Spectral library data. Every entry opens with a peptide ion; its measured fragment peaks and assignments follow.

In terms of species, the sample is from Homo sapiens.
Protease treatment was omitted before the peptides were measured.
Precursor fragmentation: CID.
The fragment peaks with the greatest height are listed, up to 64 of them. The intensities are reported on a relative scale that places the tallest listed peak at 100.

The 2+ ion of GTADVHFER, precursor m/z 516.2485
175.112	2	?
175.127	1	?
212.098	3	?
248.156	2	?
288.116	2	?
294.648	9	y4++
304.161	9	y2
327.129	5	b4-H2O
344.182	18	y5++
345.140	10	b4
380.193	1	?
398.203	4	?
399.189	3	?
401.696	17	y6++
416.216	6	a5
426.198	12	b5-H2O
428.208	2	y7-H2O++
437.214	42	y7++
439.008	3	?
444.209	9	b5
450.224	1	?
451.230	33	y3
476.716	4	?
478.731	2	y8-H2O++
485.234	3	?
487.740	8	y8++
489.724	4	?
492.736	1	?
493.501	1	?
494.237	2	?
494.737	2	?
497.829	1	?
498.238	15	?
506.298	2	?
506.801	3	?
507.243	100	precursor-H2O++
507.691	1	?
553.272	4	a6
563.255	4	b6-H2O
581.267	15	b6
588.289	63	y4
606.357	1	?
687.357	21	y5
703.140	1	?
710.319	1	b7-H2O
728.335	5	b7
782.450	4	?
802.385	14	y6
816.498	2	?
839.373	2	b8-H2O
857.377	5	b8
873.421	11	y7
887.204	1	?
Probability: 0.99

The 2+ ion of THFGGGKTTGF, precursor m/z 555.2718
178.058	2	?
195.088	13	?
204.075	1	?
221.103	3	b2-H2O
222.088	4	?
223.108	1	y2
239.114	56	b2
324.152	3	y3
330.062	2	?
368.171	3	b3-H2O
370.151	3	?
386.183	39	b3
393.700	1	b8++
407.195	2	y4-H2O
420.082	2	?
425.202	2	y4
435.220	4	b9-H2O++
443.203	4	b4
444.223	3	b9++
447.236	2	?
447.759	2	?
455.223	1	?
463.727	2	b10-H2O++
469.283	3	?
472.731	6	b10++
481.739	4	?
488.769	2	?
500.225	2	b5
502.261	1	?
504.749	13	y10++
515.740	6	?
524.253	2	?
528.240	1	?
528.749	23	?
531.323	1	?
531.635	2	?
532.040	1	?
533.260	3	?
537.265	3	?
537.755	6	?
542.962	1	?
545.796	2	?
546.268	20	precursor-H2O++
548.294	3	?
548.635	2	?
548.959	1	?
550.258	1	?
550.592	1	?
610.319	3	y6
623.275	2	?
623.523	1	?
649.330	2	y7-H2O
667.341	7	y7
685.342	4	b7
696.351	1	?
706.348	4	y8-H2O
724.362	52	y8
750.361	1	?
776.057	2	?
786.386	2	b8
853.417	3	y9-H2O
871.431	100	y9
887.434	2	b9
944.462	1	b10
Probability: 0.99

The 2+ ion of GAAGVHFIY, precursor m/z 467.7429
136.076	5	Y immonium
147.044	3	?
161.248	1	?
163.898	1	?
165.055	12	?
182.081	37	y1
182.096	1	?
199.790	1	?
200.104	2	b3
207.113	1	?
235.108	2	?
238.147	1	?
248.527	1	?
253.363	1	?
266.974	1	?
288.203	1	?
289.851	1	?
328.199	1	a5
356.194	4	b5
363.209	26	?
366.069	3	?
368.202	3	?
377.206	17	b8++
403.714	26	y7++
405.235	1	?
414.339	1	?
425.700	2	?
430.280	2	?
444.742	4	?
449.832	2	?
458.291	3	?
458.739	10	precursor-H2O++
459.292	3	?
493.258	1	b6
579.292	5	y4
580.287	1	?
594.005	1	?
600.386	3	?
678.363	3	y5
707.602	1	?
735.383	9	y6
753.405	100	b8
806.422	9	y7
818.468	4	?
Probability: 0.99